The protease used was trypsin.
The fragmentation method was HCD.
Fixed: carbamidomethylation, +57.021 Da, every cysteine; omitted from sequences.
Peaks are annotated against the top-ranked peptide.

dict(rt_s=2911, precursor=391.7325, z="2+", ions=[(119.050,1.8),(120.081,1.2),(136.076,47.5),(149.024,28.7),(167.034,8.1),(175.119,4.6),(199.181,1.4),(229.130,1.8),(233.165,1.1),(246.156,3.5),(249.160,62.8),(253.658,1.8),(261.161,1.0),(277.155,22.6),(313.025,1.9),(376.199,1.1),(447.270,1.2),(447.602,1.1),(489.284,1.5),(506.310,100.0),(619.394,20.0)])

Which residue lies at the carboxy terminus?
Arginine (R).

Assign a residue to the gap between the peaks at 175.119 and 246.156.
Between the peaks lies a gap of 71.037, matching alanine (A), for which the residue mass is 71.037.

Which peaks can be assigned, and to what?
175.12 y1; 246.16 y2; 506.31 y4; 253.66 y4^2; 619.39 y5; 277.16 b2; 229.13 y2-NH3; 376.20 y3-NH3; 489.28 y4-NH3; 249.16 a2; 233.17 internal LF-CO; 261.16 internal LF; 120.08 imm. F; 136.08 imm. Y

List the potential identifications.
- YLLFAR | 90%

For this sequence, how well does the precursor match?
The expected m/z is 391.7316, making the error +2.3 ppm.

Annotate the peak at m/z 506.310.
The peak at m/z 506.310 is assigned to y4, which represents the last 4 residues (LFAR), charge 1+.

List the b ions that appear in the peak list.
b2.

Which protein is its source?
DNA replication licensing factor MCM6 (MCM6, Q14566), residues 575 to 580.